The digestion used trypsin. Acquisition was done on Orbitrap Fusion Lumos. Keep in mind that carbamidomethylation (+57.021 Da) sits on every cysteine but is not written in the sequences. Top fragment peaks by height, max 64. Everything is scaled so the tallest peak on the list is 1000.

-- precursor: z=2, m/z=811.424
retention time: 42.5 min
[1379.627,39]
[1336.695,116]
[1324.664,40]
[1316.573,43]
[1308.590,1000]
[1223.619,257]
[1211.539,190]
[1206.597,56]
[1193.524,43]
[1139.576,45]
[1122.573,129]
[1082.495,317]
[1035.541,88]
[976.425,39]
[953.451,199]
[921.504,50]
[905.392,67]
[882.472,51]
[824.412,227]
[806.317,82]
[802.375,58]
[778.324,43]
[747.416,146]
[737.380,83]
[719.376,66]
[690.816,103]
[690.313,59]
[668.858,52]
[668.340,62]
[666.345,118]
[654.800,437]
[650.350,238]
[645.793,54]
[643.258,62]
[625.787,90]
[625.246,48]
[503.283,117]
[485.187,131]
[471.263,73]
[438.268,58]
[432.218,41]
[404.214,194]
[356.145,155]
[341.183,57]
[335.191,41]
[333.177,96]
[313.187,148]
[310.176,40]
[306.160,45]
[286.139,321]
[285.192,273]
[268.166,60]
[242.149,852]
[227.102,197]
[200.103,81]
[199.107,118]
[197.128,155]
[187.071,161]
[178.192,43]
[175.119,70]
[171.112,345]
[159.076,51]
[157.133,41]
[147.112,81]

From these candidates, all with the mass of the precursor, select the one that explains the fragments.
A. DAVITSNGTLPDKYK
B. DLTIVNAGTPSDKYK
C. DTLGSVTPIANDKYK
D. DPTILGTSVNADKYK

(A)
A count of matched b and y ions gives 12 for A, 4 for B, 3 for C and 3 for D.

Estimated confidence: high, 99%
Peaks accounted for: b3+ = 286.14, y11+ = 1223.62, y5+ = 650.35, b2+ = 187.07, y10+ = 1122.57, y12+ = 1336.70, y9+ = 1035.54, y1+ = 147.11, y3+ = 438.27, y11-NH3+ = 1206.60, y12++ = 668.86, a2+ = 159.08, y8+ = 921.50, y2+ = 310.18
Probable second peptide in the scan: LGAAPEEESAYVAGEK (2+), giving b2+ = 171.11, b3+ = 242.15, b4+ = 313.19, y3+ = 333.18, y4+ = 404.21, y5+ = 503.28, y6+ = 666.35, y7+ = 737.38, y8+ = 824.41, y9+ = 953.45, y10+ = 1082.50, y11+ = 1211.54, y12+ = 1308.59, y13+ = 1379.63